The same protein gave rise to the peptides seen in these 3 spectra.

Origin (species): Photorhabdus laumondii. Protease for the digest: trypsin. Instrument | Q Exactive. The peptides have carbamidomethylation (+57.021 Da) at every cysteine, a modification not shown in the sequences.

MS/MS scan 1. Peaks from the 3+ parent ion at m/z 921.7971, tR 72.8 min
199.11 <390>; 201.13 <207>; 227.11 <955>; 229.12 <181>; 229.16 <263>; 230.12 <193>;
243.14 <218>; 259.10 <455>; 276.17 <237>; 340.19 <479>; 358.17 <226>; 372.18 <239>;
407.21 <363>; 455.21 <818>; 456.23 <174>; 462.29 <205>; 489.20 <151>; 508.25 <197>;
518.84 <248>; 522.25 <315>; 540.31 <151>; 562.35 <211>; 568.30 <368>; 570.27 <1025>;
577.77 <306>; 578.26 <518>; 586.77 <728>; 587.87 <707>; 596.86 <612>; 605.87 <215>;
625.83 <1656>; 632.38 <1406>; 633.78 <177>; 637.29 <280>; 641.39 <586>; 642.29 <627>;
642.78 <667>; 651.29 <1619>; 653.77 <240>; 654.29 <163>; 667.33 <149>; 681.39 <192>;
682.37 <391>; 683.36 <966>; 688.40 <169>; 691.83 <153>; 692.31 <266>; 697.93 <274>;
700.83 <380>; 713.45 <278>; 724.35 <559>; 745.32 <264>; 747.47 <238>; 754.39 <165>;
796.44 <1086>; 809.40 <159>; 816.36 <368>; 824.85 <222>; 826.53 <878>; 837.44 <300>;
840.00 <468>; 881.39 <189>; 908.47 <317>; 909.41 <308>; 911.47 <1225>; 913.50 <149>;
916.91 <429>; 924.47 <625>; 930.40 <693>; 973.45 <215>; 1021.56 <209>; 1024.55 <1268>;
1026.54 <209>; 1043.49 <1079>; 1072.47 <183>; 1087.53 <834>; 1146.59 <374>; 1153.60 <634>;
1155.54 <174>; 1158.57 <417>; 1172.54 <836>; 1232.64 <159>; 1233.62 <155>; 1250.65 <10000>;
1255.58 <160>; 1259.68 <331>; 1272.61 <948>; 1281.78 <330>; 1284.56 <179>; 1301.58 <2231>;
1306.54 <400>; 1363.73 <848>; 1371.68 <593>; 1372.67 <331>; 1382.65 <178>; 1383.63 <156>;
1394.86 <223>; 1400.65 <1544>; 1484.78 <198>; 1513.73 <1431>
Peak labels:
| m/z | ion |
|---|---|
| 276.17 | y2 |
| 407.21 | y3 |
| 570.27 | y4 |
| 683.36 | y5 |
| 796.44 | y6 |
| 911.47 | y7 |
| 1024.55 | y8 |
| 1153.60 | y9 |
| 1250.65 | y10 |
| 625.83 | y10(2+) |
| 1363.73 | y11 |
| 682.37 | y11(2+) |
| 745.32 | b7 |
| 816.36 | b8 |
| 930.40 | b9 |
| 1043.49 | b10 |
| 522.25 | b10(2+) |
| 1172.54 | b11 |
| 586.77 | b11(2+) |
| 1301.58 | b12 |
| 651.29 | b12(2+) |
| 1400.65 | b13 |
| 700.83 | b13(2+) |
| 1513.73 | b14 |
| 568.30 | y9-18(2+) |
| 1232.64 | y10-18 |
| 1233.62 | y10-17 |
| 577.77 | b11-18(2+) |
| 578.26 | b11-17(2+) |
| 1284.56 | b12-17 |
| 642.29 | b12-18(2+) |
| 642.78 | b12-17(2+) |
| 1383.63 | b13-17 |
| 691.83 | b13-18(2+) |
| 692.31 | b13-17(2+) |
| 1372.67 | a13 |
| 199.11 | internal-PE-28 |
| 201.13 | internal-EV-28 |
| 227.11 | internal-PE |
| 229.12 | internal-EV |
| 243.14 | internal-IE |
| 259.10 | internal-EE |
| 340.19 | internal-LPE |
| 358.17 | internal-EEV |
| 372.18 | internal-IEE |
| 455.21 | internal-PELD |
| 681.39 | internal-PELDIL |
| 456.23 | internal-PELD M+1 |
Proposed peptides: {"GATYSQHANIEEVLPELDILYMTR": "99%"}

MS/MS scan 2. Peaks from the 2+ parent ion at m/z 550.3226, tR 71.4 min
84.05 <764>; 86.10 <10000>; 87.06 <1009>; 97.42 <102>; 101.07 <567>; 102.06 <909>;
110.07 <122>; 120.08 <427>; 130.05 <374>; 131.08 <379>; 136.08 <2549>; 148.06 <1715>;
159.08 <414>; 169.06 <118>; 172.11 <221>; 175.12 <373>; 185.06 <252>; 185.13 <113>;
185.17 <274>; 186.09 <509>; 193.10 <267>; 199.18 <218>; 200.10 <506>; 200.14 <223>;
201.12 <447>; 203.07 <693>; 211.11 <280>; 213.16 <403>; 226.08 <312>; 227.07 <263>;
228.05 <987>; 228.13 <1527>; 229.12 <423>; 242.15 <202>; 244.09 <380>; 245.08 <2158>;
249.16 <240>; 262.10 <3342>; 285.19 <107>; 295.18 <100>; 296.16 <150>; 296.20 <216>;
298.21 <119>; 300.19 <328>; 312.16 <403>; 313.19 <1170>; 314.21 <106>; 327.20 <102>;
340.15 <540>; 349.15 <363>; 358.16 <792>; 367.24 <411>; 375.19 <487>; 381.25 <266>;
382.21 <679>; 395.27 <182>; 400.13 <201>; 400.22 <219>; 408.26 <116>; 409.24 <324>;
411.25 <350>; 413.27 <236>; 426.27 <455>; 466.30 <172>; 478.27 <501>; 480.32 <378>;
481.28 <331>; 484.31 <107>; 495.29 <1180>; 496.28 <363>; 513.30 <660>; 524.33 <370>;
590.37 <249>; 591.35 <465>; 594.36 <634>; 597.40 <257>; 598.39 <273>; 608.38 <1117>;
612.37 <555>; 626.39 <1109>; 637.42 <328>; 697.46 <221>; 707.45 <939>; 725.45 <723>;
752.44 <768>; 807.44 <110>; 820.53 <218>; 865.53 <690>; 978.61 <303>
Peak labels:
| m/z | ion |
|---|---|
| 148.06 | y1 |
| 262.10 | y2 |
| 375.19 | y3 |
| 200.10 | b2 |
| 313.19 | b3 |
| 426.27 | b4 |
| 513.30 | b5 |
| 626.39 | b6 |
| 725.45 | b7 |
| 130.05 | y1-18 |
| 244.09 | y2-18 |
| 245.08 | y2-17 |
| 358.16 | y3-17 |
| 295.18 | b3-18 |
| 296.16 | b3-17 |
| 408.26 | b4-18 |
| 409.24 | b4-17 |
| 495.29 | b5-18 |
| 496.28 | b5-17 |
| 608.38 | b6-18 |
| 707.45 | b7-18 |
| 820.53 | b8-18 |
| 101.07 | a1 |
| 172.11 | a2 |
| 285.19 | a3 |
| 598.39 | a6 |
| 697.46 | a7 |
| 185.13 | internal-AL |
| 185.17 | internal-LV-28 |
| 200.14 | internal-LN-28 |
| 201.12 | internal-LS |
| 213.16 | internal-LV |
| 228.13 | internal-LN |
| 296.20 | internal-LLS-18 |
| 298.21 | internal-ALL |
| 300.19 | internal-SLV |
| 314.21 | internal-LLS |
| 327.20 | internal-VLN |
| 413.27 | internal-LSLV |
| 84.05 | imm(E-18) |
| 86.10 | imm(L/I) |
| 87.06 | imm(N) |
| 102.06 | imm(E) |
Proposed peptides: {"QALLSLVLNE": "99%"}
Further peaks fit a co-eluting peptide: TGYGQYLLDLLHVR, charge 3, m/z 549.97; its peaks: b2 159.08, y1 175.12, y3 411.25, y4 524.33, y5 637.42, y6 752.44, y7 865.53, y8 978.61

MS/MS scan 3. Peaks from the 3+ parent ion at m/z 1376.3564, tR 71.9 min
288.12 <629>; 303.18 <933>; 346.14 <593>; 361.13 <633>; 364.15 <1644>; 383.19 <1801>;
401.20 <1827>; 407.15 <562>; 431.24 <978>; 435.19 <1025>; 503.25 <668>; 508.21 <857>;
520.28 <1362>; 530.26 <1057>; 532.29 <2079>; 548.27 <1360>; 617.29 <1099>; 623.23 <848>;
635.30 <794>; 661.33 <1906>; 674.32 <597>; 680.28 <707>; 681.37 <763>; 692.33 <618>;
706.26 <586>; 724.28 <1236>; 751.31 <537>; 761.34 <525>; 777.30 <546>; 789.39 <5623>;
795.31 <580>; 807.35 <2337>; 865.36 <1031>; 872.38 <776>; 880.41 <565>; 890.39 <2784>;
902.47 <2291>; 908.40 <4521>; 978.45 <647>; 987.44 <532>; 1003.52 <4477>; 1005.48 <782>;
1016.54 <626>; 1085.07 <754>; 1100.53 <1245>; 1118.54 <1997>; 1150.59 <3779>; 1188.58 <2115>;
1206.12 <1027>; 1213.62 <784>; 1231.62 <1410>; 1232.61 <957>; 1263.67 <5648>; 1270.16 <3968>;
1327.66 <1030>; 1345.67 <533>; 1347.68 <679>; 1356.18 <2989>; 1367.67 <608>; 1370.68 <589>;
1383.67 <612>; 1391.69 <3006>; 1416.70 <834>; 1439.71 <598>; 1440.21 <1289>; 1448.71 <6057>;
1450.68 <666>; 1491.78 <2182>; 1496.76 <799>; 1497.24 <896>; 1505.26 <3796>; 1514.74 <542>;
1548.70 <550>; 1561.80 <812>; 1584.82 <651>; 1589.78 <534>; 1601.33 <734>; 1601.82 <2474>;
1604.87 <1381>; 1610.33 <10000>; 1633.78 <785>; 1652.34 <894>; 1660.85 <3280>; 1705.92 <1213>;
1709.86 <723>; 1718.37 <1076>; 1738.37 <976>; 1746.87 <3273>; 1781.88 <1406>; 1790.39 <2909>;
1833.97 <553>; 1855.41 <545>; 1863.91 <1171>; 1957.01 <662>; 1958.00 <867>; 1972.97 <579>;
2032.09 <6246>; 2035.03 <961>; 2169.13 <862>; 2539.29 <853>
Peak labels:
| m/z | ion |
|---|---|
| 303.18 | y2 |
| 431.24 | y3 |
| 532.29 | y4 |
| 661.33 | y5 |
| 789.39 | y6 |
| 902.47 | y7 |
| 1003.52 | y8 |
| 1150.59 | y9 |
| 1263.67 | y10 |
| 1491.78 | y12 |
| 1604.87 | y13 |
| 1705.92 | y14 |
| 1833.97 | y15 |
| 2032.09 | y17 |
| 1016.54 | y17(2+) |
| 2169.13 | y18 |
| 1085.07 | y18(2+) |
| 1206.12 | y20(2+) |
| 2539.29 | y22 |
| 1270.16 | y22(2+) |
| 1327.66 | y23(2+) |
| 1356.18 | y24(2+) |
| 1391.69 | y25(2+) |
| 1448.71 | y26(2+) |
| 1505.26 | y27(2+) |
| 1561.80 | y28(2+) |
| 1610.33 | y29(2+) |
| 1660.85 | y30(2+) |
| 1718.37 | y31(2+) |
| 1746.87 | y32(2+) |
| 1790.39 | y33(2+) |
| 1863.91 | y34(2+) |
| 401.20 | b4 |
| 548.27 | b5 |
| 635.30 | b6 |
| 692.33 | b7 |
| 807.35 | b8 |
| 908.40 | b9 |
| 1118.54 | b11 |
| 1231.62 | b12 |
| 1345.67 | b13 |
| 1416.70 | b14 |
| 1439.71 | y26-18(2+) |
| 1440.21 | y26-17(2+) |
| 1601.33 | y29-18(2+) |
| 1601.82 | y29-17(2+) |
| 1652.34 | y30-17(2+) |
| 1709.86 | y31-17(2+) |
| 1738.37 | y32-17(2+) |
| 1781.88 | y33-17(2+) |
| 1855.41 | y34-17(2+) |
| 383.19 | b4-18 |
| 530.26 | b5-18 |
| 617.29 | b6-18 |
| 674.32 | b7-18 |
| 890.39 | b9-18 |
| 987.44 | b10-18 |
| 1100.53 | b11-18 |
| 1213.62 | b12-18 |
| 520.28 | a5 |
| 880.41 | a9 |
| 1370.68 | p-17(3+) |
| 288.12 | internal-ASE |
| 346.14 | internal-SEF-18 |
| 361.13 | internal-SGDT |
| 364.15 | internal-SEF |
| 435.19 | internal-ASEF |
| 1232.61 | b12 M+1 |
Proposed peptides: {"LASEFSGDTPIINAGDGANQHPTQTLLDLFTIQETQQR": "99%"}

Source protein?
Aspartate carbamoyltransferase catalytic subunit (pyrB, Q7MZ16).

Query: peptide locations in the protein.
LASEFSGDTPIINAGDGANQHPTQTLLDLFTIQETQQR (115-152), GATYSQHANIEEVLPELDILYMTR (207-230), QALLSLVLNE (298-307).

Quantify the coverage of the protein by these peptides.
The sequence coverage is 72 of 307 residues, equal to 23%.